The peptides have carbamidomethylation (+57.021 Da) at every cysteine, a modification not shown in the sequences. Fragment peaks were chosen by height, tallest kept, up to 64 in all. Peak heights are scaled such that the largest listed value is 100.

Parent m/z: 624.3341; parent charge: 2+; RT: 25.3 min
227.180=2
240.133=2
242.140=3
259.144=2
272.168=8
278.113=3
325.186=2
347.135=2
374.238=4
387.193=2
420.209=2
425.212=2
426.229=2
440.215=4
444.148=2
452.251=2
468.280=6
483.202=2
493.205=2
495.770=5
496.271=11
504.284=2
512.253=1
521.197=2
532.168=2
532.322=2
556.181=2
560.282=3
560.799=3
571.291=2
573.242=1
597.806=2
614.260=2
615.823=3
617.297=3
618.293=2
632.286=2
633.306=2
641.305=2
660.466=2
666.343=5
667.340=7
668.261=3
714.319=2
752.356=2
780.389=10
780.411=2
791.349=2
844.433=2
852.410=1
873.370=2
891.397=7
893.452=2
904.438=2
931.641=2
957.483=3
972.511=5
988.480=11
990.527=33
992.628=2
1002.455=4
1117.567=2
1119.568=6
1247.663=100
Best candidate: KEPLNYENIK (99%)
Modified residues: none | Monoisotopic mass: 1246.6558 Da | Precursor mass error: -1.7 ppm | Cleavages seen: 6 of 9 | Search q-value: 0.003
Fragment matches: 374.238 y3 | 666.343 y5 | 780.389 y6 | 990.527 y8 | 495.770 y8++ | 1119.568 y9 | 560.282 y9++ | 468.280 b4 | 988.480 b8 | 972.511 y8-H2O | 240.133 b2-H2O | 615.823 prec-NH3++ | 1247.663 prec | 325.186 internal PLN | 521.197 internal NYEN | 617.297 internal PLNYE

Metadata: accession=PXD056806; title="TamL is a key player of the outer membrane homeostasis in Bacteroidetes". In terms of species, the sample is from Flavobacterium johnsoniae. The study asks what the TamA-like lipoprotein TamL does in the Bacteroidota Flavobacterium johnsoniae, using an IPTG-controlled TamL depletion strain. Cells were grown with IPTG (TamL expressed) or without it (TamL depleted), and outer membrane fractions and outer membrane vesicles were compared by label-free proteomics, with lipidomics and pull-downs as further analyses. Recorded for this sample: medium: CYE medium. The peptides come from proteins digested with trypsin. Acquisition was done on timsTOF Pro.